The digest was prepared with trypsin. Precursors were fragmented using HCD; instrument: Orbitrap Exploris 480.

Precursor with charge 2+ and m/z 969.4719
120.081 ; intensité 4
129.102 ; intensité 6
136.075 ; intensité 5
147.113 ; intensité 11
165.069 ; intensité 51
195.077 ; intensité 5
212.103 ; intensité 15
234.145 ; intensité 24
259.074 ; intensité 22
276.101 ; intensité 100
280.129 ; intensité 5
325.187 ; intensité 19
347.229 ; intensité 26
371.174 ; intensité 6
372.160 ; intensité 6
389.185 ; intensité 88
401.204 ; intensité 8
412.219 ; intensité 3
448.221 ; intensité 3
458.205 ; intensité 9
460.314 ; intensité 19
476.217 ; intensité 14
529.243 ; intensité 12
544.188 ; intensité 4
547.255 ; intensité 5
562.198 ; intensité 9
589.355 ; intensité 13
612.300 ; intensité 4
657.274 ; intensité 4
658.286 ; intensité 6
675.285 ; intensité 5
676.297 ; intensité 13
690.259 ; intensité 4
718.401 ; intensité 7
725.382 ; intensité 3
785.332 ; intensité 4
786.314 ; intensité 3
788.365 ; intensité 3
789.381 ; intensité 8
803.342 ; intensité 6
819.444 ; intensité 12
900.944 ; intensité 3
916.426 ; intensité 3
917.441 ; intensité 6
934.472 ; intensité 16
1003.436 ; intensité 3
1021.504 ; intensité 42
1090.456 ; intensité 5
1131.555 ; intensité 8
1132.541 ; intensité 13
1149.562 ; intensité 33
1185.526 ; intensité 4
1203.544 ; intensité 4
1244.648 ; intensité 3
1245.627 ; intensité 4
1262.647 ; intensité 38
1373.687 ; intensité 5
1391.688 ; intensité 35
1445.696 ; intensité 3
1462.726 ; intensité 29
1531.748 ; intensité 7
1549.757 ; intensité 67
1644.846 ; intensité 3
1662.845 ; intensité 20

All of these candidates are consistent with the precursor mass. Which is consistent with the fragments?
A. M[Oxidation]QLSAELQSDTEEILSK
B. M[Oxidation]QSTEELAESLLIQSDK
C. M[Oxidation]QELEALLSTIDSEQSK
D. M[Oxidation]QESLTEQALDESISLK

A = M[Oxidation]QLSAELQSDTEEILSK. Ion types: b and y; matched: 22 for A, 3 for B, 6 for C and 5 for D.

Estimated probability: 99%
Ion assignments: b2 276.10, b3 389.19, y14 1549.76, y9 1021.50, y11 1262.65, y12 1391.69, y10 1149.56, y13 1462.73, y3 347.23, y2 234.15, b2-NH3 259.07, y15 1662.85, b3-CH4SO 325.19, y4 460.31, y8 934.47, b2-CH4SO 212.10, b4 476.22, y10-NH3 1132.54, y5 589.36, b6 676.30, y7 819.44, b5-H2O 529.24, y1 147.11, b4-H2O 458.21, b7 789.38, internal LSAE 401.20, y10-H2O 1131.56, y14-H2O 1531.75, y6 718.40, b3-NH3 372.16, y1-H2O 129.10, b8 917.44, b3-H2O 371.17, b6-H2O 658.29, y12-H2O 1373.69, b5 547.26, b6-CH4SO 612.30, y11-NH3 1245.63, y13-NH3 1445.70, a4 448.22, b4-CH4SO 412.22, b7-CH4SO 725.38